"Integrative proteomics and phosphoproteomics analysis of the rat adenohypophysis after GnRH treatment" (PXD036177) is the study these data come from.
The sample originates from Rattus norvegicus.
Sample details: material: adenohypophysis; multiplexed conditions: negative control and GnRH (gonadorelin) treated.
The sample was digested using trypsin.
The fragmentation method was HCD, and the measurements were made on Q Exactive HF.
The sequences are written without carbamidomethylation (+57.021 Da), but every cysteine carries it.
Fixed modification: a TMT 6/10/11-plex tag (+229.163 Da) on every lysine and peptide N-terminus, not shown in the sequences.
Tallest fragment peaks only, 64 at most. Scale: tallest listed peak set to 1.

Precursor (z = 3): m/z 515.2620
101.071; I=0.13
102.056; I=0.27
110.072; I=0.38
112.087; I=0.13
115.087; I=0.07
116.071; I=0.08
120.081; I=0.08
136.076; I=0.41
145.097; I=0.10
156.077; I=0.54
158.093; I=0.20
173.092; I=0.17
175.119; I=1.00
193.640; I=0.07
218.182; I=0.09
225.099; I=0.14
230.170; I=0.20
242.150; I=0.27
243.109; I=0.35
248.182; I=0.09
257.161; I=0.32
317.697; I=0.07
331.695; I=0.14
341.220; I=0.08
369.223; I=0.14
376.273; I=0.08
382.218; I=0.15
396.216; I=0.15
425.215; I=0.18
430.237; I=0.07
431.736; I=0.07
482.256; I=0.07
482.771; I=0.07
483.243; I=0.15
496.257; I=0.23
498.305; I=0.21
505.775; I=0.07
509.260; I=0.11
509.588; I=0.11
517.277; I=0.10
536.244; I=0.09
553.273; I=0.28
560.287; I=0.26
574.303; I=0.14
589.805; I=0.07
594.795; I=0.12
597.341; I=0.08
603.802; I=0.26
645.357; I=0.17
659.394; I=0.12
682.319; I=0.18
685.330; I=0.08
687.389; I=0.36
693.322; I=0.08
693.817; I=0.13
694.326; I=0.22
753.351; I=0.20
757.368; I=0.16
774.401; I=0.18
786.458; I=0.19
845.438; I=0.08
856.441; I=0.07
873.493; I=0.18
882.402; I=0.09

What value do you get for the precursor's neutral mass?
A neutral mass of 1542.764 Da follows from (m/z − 1.00728) × 3.

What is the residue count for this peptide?
Number of residues: 10.

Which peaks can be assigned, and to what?
175.12  y(1)+
425.22  y(3)+
553.27  y(4)+
682.32  y(5)+
753.35  y(6)+
882.40  y(7)+
193.64  b(1)++
331.70  b(3)++
396.22  b(4)++
431.74  b(5)++
496.26  b(6)++
560.29  b(7)++
603.80  b(8)++
685.33  b(9)++
158.09  y(1)-NH3+
536.24  y(4)-NH3+
645.36  b(3)-NH3+
774.40  b(4)-NH3+
845.44  b(5)-NH3+
594.80  b(8)-H2O++
509.26  parent-H2O+++
509.59  parent-NH3+++
101.07  Imm-Q
102.06  Imm-E
112.09  Imm-R-NH3
120.08  Imm-F
136.08  Imm-Y
230.17  tag ion

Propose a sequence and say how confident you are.
1. RFEEAEQSYR (very high, 99%)